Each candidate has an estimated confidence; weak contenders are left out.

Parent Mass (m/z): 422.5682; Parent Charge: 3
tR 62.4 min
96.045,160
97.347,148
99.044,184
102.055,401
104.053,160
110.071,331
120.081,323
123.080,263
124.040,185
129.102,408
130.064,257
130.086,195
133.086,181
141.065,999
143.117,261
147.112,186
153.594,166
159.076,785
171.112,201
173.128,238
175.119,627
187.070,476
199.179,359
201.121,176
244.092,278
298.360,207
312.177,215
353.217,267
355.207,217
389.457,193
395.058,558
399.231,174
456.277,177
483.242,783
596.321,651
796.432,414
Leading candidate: GEGLLSLLGNHR, 0.99
Formula: C54H92N18O17 | Calculated mass: 1264.6888 Da | Error: -4.7 ppm | Source protein: Alpha,alpha-trehalose-phosphate synthase (UDP-forming) (NITMOv2_2494, A0A0K2GE99) | Position in protein: 197-208 | Neutral mass: 1264.683 Da
Identified fragments: E immonium at 102.055, H immonium at 110.071, int. GL-28 at 143.117, a_2 at 159.076, int. GL at 171.112, int. LS-28 at 173.128, y_1 at 175.119, b_2 at 187.070, int. LS at 201.121, b_3 at 244.092, y_2 at 312.177, y_6^2+ at 355.207, y_4 at 483.242, y_5 at 596.321, y_7 at 796.432

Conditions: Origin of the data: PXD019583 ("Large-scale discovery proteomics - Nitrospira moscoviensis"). Sample from Nitrospira moscoviensis. Conditions of this sample: run type: fraction series; strain: M-1; genome: NZ_CP011801.1; material: cells; medium: NOB mineral salts medium with nitrite; setting: membrane bioreactor, steady state; extract: soluble protein fraction, high pH reversed-phase fractionated; fraction: high pH fraction 6. For digestion, trypsin was used. Mass spectrometer: Q Exactive.